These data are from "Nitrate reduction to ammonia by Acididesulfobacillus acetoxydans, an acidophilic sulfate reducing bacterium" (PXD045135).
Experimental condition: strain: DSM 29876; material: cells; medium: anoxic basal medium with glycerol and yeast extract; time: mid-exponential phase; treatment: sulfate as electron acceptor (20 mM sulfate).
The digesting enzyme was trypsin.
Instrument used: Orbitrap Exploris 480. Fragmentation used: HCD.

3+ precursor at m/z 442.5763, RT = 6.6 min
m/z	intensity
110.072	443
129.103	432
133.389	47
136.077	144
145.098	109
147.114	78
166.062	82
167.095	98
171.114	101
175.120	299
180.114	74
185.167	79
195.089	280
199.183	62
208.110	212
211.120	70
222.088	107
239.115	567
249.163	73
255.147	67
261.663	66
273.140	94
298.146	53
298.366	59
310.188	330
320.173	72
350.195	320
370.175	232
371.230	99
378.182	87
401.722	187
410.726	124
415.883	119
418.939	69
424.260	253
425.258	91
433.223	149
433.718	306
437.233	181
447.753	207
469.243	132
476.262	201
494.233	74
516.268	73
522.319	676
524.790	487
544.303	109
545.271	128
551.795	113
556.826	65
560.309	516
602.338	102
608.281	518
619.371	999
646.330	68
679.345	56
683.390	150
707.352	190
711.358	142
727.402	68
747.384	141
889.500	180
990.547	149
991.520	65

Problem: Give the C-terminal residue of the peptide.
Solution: R, arginine.

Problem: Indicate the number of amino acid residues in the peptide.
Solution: It has 12 residues.

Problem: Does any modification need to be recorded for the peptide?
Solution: None to report.

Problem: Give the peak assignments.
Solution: 175.120 y1; 425.258 y3; 522.319 y4; 261.663 y4^2; 619.371 y5; 310.188 y5^2; 889.500 y8; 990.547 y9; 544.303 y10^2; 239.115 b2; 494.233 b5; 608.281 b6; 707.352 b7; 602.338 y5-NH3; 211.120 a2; 370.175 int(PTGN); 469.243 int(PTGNV); 110.072 imm(H)

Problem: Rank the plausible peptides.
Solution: THPTGNVPPHLR - 99%

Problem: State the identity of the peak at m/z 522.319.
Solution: m/z 522.319 is identified as y4, representing the last 4 residues (PHLR), charge 1+.

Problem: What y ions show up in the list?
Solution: y1, y3, y4, y5, y8, y9 and y10.

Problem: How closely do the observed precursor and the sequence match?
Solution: The error is +5.3 ppm, given a calculated m/z of 442.5739.